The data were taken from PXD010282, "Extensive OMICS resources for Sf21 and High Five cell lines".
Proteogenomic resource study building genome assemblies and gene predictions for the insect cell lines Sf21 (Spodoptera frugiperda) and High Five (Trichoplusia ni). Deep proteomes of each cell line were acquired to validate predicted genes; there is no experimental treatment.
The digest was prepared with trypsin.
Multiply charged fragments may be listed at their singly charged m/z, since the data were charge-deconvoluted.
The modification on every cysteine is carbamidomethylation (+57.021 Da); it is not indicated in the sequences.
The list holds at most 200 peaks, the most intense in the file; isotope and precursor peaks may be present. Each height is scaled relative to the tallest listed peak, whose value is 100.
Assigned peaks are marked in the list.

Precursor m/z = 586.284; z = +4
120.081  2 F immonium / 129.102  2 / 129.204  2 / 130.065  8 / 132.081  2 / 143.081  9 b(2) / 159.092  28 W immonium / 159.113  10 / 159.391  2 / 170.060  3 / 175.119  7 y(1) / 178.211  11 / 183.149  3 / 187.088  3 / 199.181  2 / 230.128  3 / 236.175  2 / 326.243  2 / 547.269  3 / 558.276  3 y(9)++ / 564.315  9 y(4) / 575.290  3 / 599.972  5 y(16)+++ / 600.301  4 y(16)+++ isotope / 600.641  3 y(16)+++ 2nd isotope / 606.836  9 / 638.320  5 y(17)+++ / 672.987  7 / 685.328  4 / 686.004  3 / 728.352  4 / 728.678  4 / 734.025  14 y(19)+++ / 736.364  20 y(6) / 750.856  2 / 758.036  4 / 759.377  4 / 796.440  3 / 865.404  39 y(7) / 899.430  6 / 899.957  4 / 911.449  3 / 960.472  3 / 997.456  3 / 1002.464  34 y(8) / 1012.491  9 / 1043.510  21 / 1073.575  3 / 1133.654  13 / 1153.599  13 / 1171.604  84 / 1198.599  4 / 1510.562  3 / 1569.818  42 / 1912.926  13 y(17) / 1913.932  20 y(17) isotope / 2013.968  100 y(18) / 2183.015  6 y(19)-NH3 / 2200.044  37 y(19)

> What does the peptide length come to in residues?
21 residues.

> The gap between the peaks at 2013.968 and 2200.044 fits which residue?
Gap 186.076: tryptophan (W), residue mass 186.079.

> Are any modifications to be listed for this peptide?
Negative.

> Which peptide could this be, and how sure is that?
AAWTDAARPASEIHEGDFLER (almost certain, 99%)

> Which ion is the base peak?
The m/z 2013.968 peak is y(18), meaning the last 18 residues (TDAARPASEIHEGDFLER), charge 1+.

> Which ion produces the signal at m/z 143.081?
Peak m/z 143.081 -> b(2): the first 2 residues (AA), charge 1+.